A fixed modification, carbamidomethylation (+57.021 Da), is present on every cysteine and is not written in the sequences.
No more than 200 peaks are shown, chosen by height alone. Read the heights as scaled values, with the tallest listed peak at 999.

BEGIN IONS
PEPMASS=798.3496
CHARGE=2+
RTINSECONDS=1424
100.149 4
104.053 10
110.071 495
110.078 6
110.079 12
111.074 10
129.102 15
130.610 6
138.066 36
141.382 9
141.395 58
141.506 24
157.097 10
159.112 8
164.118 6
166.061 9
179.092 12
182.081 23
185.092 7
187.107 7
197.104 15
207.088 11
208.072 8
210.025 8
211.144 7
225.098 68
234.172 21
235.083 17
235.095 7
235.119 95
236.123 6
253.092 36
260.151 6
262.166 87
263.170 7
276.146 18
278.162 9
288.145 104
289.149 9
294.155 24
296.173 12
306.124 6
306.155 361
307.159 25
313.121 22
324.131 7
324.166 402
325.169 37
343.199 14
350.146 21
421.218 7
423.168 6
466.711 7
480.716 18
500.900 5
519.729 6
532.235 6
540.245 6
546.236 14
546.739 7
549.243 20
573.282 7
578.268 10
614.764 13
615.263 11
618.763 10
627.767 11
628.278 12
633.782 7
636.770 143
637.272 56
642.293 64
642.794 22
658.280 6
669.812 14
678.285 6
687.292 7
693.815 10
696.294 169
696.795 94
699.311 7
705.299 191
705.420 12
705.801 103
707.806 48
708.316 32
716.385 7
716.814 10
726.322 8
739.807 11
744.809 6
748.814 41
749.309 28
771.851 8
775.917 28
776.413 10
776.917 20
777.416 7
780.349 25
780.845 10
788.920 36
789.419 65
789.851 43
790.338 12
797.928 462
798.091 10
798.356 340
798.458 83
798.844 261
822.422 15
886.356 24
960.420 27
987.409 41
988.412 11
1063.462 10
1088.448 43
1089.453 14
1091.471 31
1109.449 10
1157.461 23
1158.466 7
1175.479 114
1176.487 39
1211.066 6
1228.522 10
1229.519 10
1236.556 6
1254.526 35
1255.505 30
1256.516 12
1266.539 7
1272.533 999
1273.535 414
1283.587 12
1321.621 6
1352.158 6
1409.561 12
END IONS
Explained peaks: 182.081 -> y1 +Y | 313.121 -> y2 +M | 726.322 -> y5 +REQ | 886.356 -> y6 +C | 987.409 -> y7 +T | 1088.448 -> y8 +T | 1175.479 -> y9 +S | 1272.533 -> y10 +P | 636.770 -> y10^2 | 705.299 -> y11^2 +H | 748.814 -> y12^2 +S | 187.107 -> b2 +VS | 324.166 -> b3 +H | 421.218 -> b4 +P | 578.268 -> b10^2 | 1283.587 -> b11 +Q | 642.293 -> b11^2 | 707.806 -> b12^2 +M | 423.168 -> y3-H2O | 1157.461 -> y9-H2O | 1254.526 -> y10-H2O | 1255.505 -> y10-NH3 | 627.767 -> y10-H2O^2 | 696.294 -> y11-H2O^2 | 739.807 -> y12-H2O^2 | 306.155 -> b3-H2O | 633.782 -> b11-NH3^2 | 159.112 -> a2 | 296.173 -> a3 | 157.097 -> int. PS-CO | 185.092 -> int. PS | 197.104 -> int. SH-CO | 207.088 -> int. SH-H2O | 225.098 -> int. SH | 235.119 -> int. HP | 104.053 -> imm. M | 110.071 -> imm. H | 111.074 -> imm. H+i | 236.123 -> int. HP+i | 307.159 -> b3-H2O+i | 325.169 -> b3+i | 637.272 -> y10^2+i | 642.794 -> b11^2+i | 696.795 -> y11-H2O^2+i | 705.801 -> y11^2+i | 749.309 -> y12^2+i | 988.412 -> y7+i | 1089.453 -> y8+i | 1158.466 -> y9-H2O+i | 1176.487 -> y9+i | 1256.516 -> y10-NH3+i | 1273.535 -> y10+i
Assignment: VSHPSTTCREQMY
Match confidence: confident, 99%
Chemical formula: C65H102N20O23S2 | Theoretical neutral mass: 1594.6868 Da | Bonds covered: 11 of 12 | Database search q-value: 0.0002 | Taxon: Homo sapiens | Measured neutral mass: 1594.685 Da | Order not fixed by the main ion series: R9-E10

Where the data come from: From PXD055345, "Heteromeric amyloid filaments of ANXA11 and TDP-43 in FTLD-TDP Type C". The sample was prepared from Homo sapiens. Sample conditions: material: prefrontal cortex, sarkosyl-insoluble filament extract; clinical group: FTLD-TDP type C; extract: sarkosyl-insoluble, chymotrypsin digest; fraction: 2. Protease for the digest: chymotrypsin. Fragmentation: HCD; instrument: Q Exactive Plus.